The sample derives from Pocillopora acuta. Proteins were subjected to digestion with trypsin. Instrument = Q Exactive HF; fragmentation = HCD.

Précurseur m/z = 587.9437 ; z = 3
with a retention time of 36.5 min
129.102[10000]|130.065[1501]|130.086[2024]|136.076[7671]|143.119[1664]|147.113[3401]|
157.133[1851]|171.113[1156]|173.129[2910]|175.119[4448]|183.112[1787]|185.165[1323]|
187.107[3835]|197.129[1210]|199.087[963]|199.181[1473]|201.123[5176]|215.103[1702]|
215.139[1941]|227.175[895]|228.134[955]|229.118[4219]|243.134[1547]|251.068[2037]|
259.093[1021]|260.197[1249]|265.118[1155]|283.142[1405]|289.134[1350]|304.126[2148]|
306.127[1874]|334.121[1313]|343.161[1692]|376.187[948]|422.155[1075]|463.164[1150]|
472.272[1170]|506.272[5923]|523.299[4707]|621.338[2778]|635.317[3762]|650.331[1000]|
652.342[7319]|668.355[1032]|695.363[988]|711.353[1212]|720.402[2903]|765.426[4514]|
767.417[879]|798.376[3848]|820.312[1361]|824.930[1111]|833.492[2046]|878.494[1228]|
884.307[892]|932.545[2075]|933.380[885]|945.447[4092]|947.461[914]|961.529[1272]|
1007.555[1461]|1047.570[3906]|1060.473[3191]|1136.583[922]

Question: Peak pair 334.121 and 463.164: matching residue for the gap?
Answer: The distance between the peaks is 129.043, which fits the residue mass of glutamate (E), 129.043.

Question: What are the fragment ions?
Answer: y1 +R = 175.119, y4 +GYK = 523.299, y5 +E = 652.342, y6 +L = 765.426, y7 +L = 878.494, y8 +E = 1007.555, y9 +E = 1136.583, y10^2 +Y = 650.331, b2 +M(ox)W = 334.121, b3 +E = 463.164, b6 +YEE = 884.307, y4-NH3 = 506.272, y5-NH3 = 635.317, b6-CH4SO = 820.312, a2 = 306.127, internal-EYE = 422.155, immonium Y = 136.076

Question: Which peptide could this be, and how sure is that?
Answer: M(ox)WEYEELLEGYKR
Est. probability: 0.99